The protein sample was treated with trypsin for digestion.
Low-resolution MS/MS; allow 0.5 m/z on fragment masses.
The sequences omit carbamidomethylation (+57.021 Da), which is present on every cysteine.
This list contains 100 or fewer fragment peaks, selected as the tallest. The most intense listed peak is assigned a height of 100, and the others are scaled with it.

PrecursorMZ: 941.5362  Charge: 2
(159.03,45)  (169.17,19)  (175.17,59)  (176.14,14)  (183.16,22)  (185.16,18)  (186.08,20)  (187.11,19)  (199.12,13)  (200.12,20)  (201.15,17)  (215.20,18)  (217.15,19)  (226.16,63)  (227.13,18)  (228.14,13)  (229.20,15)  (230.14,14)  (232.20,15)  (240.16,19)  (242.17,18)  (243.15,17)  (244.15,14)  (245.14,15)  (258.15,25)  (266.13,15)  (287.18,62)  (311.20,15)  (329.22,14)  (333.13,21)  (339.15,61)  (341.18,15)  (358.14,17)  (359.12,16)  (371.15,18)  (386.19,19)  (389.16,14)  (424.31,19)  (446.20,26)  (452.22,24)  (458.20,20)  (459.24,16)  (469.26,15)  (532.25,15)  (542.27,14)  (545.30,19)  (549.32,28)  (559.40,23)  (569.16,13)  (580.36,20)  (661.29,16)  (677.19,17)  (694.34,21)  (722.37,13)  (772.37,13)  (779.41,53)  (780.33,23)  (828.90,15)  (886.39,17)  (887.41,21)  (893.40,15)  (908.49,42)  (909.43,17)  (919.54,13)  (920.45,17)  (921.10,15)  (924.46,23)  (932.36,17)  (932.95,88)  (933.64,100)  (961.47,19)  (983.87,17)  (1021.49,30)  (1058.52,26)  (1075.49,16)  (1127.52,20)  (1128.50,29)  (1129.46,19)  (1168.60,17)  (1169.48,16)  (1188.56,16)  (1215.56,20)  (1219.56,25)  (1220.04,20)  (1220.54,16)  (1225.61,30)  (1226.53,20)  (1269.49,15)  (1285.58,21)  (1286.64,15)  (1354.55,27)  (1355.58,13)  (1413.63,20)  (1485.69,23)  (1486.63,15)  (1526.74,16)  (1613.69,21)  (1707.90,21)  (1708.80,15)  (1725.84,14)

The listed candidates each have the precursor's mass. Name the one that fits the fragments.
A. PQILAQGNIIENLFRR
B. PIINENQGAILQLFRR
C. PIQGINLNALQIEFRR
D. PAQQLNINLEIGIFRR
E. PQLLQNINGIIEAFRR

E
b and y ions matched to peaks: 8 for A, 4 for B, 8 for C, 5 for D and 15 for E.

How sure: confident, 99%
Peak assignments:
932.95,precursor-H2O++
226.16,b2
339.15,b3
175.17,y1
779.41,a7
549.32,y4
1058.52,y9-NH3
452.22,b4
694.34,b6
1707.90,b15
887.41,y7-NH3
580.36,b5
961.47,y8 or b9-NH3
424.31,a4
661.29,y5-NH3
1075.49,y9
1188.56,y10
311.20,a3
532.25,y4-NH3
1708.80,b15 iso1